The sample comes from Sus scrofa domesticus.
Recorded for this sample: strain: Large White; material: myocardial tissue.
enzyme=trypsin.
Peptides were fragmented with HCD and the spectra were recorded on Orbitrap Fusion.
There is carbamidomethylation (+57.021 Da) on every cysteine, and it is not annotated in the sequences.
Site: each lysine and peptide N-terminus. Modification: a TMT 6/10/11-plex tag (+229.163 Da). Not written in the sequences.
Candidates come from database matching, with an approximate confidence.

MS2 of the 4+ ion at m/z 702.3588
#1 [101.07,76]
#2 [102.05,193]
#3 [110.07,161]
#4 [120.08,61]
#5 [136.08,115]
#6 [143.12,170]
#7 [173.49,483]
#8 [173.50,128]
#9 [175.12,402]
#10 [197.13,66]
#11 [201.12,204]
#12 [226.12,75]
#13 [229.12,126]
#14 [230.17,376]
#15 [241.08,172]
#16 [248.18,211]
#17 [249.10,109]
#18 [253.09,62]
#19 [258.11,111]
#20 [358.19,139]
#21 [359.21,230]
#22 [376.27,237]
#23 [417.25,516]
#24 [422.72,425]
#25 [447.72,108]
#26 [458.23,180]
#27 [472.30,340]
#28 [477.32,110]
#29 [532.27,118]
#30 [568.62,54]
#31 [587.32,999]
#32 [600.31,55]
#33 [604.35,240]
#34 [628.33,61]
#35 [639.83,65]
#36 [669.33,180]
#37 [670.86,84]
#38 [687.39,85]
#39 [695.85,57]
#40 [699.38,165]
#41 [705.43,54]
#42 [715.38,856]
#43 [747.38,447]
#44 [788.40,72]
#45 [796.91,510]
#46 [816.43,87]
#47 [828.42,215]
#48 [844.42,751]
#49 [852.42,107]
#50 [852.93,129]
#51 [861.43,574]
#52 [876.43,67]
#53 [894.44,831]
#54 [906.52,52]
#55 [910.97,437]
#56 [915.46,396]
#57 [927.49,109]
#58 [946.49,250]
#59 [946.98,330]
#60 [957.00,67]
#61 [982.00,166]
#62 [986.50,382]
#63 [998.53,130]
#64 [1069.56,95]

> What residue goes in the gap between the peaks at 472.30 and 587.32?
The gap is 115.02, which matches aspartate (D), residue mass 115.03.

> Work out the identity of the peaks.
175.12 [y1 +R] | 417.25 [y3 +LE] | 532.27 [y4 +D] | 669.33 [y5 +H] | 894.44 [y7 +PQ] | 447.72 [y7++] | 639.83 [y10++ +LRD] | 747.38 [y12++ +SQ] | 796.91 [y13++ +V] | 861.43 [y14++ +E] | 910.97 [y15++ +V] | 946.49 [y16++ +A] | 982.00 [y17++ +A] | 359.21 [b1 +E] | 472.30 [b2 +I] | 587.32 [b3 +D] | 715.38 [b4 +Q] | 844.42 [b5 +E] | 915.46 [b6 +A] | 986.50 [b7 +A] | 957.00 [b15++] | 876.43 [y7-H2O] | 788.40 [y13-NH3++] | 852.42 [y14-H2O++] | 852.93 [y14-NH3++] | 687.39 [a4] | 816.43 [a5] | 201.12 [int. ID-CO] | 226.12 [int. PQ] | 229.12 [int. ID] | 253.09 [int. HD] | 258.11 [int. QE] | 101.07 [imm Q] | 102.05 [imm E] | 110.07 [imm H] | 230.17 [tag ion] | 946.98 [y16++ 13C]

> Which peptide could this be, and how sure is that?
EIDQEAAVEVSQLRDPQHDLER
P(correct): 99%

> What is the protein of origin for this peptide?
Ubiquinol-cytochrome c reductase, Rieske iron-sulfur polypeptide 1 (UQCRFS1, F1RNZ1), residues 208 to 229 (shared; other genes: 10).

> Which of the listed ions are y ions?
y1, y3, y4, y5, y7, y10, y12, y13, y14, y15, y16 and y17.